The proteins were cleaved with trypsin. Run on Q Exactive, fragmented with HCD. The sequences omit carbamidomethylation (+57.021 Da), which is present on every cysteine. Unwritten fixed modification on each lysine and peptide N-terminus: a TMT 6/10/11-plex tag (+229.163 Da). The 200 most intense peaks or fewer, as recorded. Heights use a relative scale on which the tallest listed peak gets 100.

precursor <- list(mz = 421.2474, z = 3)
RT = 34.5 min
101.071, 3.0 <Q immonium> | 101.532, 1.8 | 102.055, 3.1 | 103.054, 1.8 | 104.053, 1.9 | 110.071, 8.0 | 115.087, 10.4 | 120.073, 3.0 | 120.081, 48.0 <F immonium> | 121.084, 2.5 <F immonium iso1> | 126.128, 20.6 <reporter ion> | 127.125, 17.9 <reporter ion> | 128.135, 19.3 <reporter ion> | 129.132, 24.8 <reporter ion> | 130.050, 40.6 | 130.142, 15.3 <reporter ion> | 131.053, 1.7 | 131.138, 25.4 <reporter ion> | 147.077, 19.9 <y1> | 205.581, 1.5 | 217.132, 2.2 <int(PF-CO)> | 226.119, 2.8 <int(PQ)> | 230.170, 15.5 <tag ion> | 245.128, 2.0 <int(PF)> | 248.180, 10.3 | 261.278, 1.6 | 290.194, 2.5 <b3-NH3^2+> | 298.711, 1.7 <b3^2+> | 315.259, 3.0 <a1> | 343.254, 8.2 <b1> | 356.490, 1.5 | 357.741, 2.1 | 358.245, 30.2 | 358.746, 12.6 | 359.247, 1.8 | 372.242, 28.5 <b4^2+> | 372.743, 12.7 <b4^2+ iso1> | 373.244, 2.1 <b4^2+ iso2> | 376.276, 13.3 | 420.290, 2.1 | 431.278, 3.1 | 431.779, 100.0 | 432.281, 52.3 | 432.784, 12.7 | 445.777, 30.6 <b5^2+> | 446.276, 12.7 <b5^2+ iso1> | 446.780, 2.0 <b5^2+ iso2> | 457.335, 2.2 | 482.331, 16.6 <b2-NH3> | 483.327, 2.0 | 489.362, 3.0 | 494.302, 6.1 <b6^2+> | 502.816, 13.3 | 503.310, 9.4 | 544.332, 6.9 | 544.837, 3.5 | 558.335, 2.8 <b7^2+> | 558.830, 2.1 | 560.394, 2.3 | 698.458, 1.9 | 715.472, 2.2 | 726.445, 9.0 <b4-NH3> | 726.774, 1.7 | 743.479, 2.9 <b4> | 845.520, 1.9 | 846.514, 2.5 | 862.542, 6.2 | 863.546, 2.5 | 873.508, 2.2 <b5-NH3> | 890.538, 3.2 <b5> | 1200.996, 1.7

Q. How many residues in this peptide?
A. A total of 8 residues.

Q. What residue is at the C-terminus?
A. The residue is glutamine (Q).

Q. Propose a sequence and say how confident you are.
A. IRPFFPQQ
Est. probability: 98%

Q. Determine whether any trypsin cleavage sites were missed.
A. The peptide contains none.

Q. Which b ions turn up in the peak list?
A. b1, b3, b4, b5, b6 and b7.